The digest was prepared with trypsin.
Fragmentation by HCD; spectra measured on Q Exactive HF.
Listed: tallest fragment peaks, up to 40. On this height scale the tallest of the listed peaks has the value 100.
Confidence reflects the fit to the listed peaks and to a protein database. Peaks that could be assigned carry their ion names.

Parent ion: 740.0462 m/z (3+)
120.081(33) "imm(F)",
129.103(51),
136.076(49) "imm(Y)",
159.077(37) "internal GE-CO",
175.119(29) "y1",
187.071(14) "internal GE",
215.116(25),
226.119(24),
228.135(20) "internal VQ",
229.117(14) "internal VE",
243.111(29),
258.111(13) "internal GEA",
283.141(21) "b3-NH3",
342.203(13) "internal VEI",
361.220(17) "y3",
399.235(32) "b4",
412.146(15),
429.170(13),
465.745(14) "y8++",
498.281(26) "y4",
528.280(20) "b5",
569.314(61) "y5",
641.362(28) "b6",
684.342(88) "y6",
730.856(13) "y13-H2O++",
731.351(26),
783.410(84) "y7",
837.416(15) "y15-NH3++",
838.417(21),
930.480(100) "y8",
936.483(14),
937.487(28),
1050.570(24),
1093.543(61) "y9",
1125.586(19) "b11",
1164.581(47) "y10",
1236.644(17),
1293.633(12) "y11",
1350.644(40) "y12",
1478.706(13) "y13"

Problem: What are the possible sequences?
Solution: GNKVEIVQGEAYFVDAHSVR
How sure: high
Competing matches: nothing close